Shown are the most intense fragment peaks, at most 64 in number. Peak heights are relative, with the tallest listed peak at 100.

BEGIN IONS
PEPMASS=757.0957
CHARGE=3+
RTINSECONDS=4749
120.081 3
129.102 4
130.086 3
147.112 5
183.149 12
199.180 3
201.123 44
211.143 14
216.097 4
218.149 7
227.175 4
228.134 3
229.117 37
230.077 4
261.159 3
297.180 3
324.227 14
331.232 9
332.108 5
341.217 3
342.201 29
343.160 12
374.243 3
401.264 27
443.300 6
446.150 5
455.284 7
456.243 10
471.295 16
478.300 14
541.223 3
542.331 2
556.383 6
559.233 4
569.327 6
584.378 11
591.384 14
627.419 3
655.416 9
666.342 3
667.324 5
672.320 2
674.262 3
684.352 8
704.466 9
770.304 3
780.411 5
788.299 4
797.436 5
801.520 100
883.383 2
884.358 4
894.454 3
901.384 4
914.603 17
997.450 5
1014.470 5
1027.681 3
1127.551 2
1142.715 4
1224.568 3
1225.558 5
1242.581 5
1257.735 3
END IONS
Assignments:
147.112 → y1
218.149 → y2
331.232 → y3
478.300 → y4
591.384 → y5
704.466 → y6
801.520 → y7
401.264 → y7(2+)
914.603 → y8
1027.681 → y9
1142.715 → y10
1257.735 → y11
229.117 → b2
342.201 → b3
455.284 → b4
569.327 → b5
684.352 → b6
797.436 → b7
1127.551 → b10
1242.581 → b11
129.102 → y1-H2O
130.086 → y1-NH3
666.342 → b6-H2O
667.324 → b6-NH3
780.411 → b7-NH3
894.454 → b8-NH3
1224.568 → b11-H2O
1225.558 → b11-NH3
201.123 → a2
183.149 → internal IP-CO
199.180 → internal IL-CO
211.143 → internal IP
216.097 → internal NT
227.175 → internal IL
228.134 → internal LN
230.077 → internal ND
261.159 → internal LF
324.227 → internal IIP
332.108 → internal TDD
341.217 → internal LLN
343.160 → internal LND
374.243 → internal LLF
446.150 → internal NTDD
456.243 → internal LLND
471.295 → internal PLLF
584.378 → internal PLLFL
655.416 → internal PLLFLA
120.081 → immonium F
Likeliest peptide: DILLNDLNTDDIIPLLFLAK (0.99)
PTMs: none; Elemental formula: C105H173N23O32; Precursor mass error: +1.6 ppm; Explained intensity: 90%; From protein: Tight junction protein ZO-1-like isoform X1 (LOC116307187, A0A6P8J083); Protein positions: 16-35

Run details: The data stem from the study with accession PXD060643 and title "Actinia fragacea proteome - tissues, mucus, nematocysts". The sample material stems from Actinia fragacea. Sample details: material: nematocysts; extract: SDT buffer protein extract, trypsin digest. The peptides come from proteins digested with trypsin. Acquisition was done on Q Exactive HF.